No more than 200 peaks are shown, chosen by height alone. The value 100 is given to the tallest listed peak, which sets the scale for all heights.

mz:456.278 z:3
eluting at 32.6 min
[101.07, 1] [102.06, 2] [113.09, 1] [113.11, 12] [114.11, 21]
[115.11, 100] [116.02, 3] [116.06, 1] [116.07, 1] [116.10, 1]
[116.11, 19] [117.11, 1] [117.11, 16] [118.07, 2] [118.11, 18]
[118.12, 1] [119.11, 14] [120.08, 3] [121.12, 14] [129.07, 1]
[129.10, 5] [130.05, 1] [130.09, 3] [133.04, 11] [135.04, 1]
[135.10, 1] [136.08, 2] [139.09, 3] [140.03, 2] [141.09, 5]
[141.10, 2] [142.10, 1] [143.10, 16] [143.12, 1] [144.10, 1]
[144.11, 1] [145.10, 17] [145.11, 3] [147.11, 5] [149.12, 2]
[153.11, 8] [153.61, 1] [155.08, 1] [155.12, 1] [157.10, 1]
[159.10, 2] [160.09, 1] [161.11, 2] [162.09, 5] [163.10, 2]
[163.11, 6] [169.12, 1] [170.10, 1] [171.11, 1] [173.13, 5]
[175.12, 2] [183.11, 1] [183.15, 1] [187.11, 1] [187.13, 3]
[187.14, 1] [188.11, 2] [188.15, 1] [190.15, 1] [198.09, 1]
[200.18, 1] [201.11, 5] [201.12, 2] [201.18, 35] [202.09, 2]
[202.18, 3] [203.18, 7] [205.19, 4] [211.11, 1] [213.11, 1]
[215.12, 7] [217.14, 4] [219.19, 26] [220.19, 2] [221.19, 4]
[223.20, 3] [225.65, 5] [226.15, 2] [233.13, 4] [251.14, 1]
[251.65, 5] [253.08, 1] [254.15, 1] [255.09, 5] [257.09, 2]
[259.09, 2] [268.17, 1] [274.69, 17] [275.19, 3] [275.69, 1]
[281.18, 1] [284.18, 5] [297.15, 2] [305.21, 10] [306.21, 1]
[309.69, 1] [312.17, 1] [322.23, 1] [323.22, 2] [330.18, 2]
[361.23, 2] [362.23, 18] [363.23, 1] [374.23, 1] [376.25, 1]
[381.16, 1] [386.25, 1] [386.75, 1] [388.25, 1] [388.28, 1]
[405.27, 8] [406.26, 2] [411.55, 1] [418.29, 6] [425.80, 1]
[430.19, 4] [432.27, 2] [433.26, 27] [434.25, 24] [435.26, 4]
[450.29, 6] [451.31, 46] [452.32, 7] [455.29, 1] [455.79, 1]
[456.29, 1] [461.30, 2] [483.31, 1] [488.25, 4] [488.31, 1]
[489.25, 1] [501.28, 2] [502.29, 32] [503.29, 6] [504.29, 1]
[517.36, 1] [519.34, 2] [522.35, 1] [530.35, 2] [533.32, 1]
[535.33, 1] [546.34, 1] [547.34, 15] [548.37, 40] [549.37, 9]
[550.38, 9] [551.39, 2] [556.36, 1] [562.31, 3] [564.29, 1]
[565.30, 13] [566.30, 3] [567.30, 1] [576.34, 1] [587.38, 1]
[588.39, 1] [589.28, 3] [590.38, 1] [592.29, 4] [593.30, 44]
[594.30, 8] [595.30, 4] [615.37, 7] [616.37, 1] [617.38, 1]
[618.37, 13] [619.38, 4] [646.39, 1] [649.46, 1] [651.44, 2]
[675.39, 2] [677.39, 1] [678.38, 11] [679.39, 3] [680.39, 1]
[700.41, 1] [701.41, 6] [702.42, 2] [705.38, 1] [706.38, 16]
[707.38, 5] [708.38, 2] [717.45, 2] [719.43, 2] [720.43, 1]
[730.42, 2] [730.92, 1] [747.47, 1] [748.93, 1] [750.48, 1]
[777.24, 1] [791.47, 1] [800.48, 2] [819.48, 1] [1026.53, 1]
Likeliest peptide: [iTRAQ8plex]-GAC[Carbamidomethyl]LLPK[iTRAQ8plex]
Confidence: 98%
Monoisotopic mass: 1365.8264 Da; Share of listed intensity explained: 52%; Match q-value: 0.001; Organism: Bos taurus
Peak assignments: [(113.11, "reporter ion"), (114.11, "reporter ion"), (115.11, "reporter ion"), (116.10, "reporter ion"), (116.11, "reporter ion"), (117.11, "reporter ion"), (117.11, "reporter ion"), (118.11, "reporter ion"), (118.12, "reporter ion"), (119.11, "reporter ion"), (121.12, "reporter ion"), (133.04, "imm(C(cam))"), (274.69, "y2^2+"), (275.19, "y2^2+ isotope"), (305.21, "whole tag"), (306.21, "whole tag isotope"), (362.23, "b1"), (363.23, "b1 isotope"), (405.27, "a2"), (433.26, "b2"), (451.31, "y1"), (452.32, "y1 isotope"), (530.35, "y2-H2O"), (548.37, "y2"), (549.37, "y2 isotope"), (565.30, "a3"), (593.30, "b3"), (594.30, "b3 isotope"), (595.30, "b3 2nd isotope"), (678.38, "a4"), (679.39, "a4 isotope"), (680.39, "a4 2nd isotope"), (706.38, "b4"), (707.38, "b4 isotope"), (708.38, "b4 2nd isotope")]

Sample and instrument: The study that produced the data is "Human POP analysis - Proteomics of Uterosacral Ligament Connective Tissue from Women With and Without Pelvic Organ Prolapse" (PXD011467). Organism of origin: Homo sapiens. Conditions of this sample: material: uterosacral ligament connective tissue. The digest was prepared with trypsin. MS used: Q Exactive.